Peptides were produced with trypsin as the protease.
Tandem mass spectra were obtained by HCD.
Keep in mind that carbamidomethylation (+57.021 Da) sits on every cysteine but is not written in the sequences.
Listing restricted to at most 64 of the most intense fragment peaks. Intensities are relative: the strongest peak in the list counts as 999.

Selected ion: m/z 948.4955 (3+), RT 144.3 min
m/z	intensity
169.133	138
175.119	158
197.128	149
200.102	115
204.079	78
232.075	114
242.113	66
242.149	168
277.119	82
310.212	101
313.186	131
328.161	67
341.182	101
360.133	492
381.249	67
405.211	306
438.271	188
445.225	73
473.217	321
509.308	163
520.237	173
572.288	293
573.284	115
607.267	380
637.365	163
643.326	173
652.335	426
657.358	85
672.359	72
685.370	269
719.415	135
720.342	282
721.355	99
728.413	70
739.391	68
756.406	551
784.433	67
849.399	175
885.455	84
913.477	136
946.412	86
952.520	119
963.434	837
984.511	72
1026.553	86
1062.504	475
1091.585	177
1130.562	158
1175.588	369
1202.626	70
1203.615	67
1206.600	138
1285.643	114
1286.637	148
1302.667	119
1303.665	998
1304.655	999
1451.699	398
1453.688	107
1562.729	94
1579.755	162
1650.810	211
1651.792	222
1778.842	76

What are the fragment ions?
{"y8": 963.434, "b7": 756.406, "b3": 360.133, "y9": 1062.504, "y12": 1451.699, "y5": 607.267, "y10": 1175.588, "b4": 473.217, "y3": 405.211, "b5": 572.288, "b6": 685.370, "y14": 1650.810, "int(PVIQ)": 438.271, "y7": 849.399, "y4": 520.237, "int(QL)": 242.149, "int(PVIQA)": 509.308, "int(PVIQAQ)": 637.365, "y13": 1579.755, "y1": 175.119, "int(PV)": 197.128, "int(PV-CO)": 169.133, "int(AQL)": 313.186, "b9": 952.520, "int(AQ)": 200.102, "b2": 232.075, "int(PVI)": 310.212, "y13-NH3": 1562.729, "y8-NH3": 946.412, "int(FE)": 277.119, "a2": 204.079, "y15": 1778.842, "a4": 445.225, "a7": 728.413, "int(QAQ)": 328.161, "int(VLAP)": 381.249}

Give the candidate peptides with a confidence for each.
CAQLVLAPVIQAQFELVNELSDTER, 99%

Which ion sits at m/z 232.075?
m/z 232.075 is b2: the first 2 residues (CA), charge 1+.

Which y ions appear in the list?
y1, y3, y4, y5, y7, y8, y9, y10, y12, y13, y14 and y15.

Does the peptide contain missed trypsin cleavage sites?
None.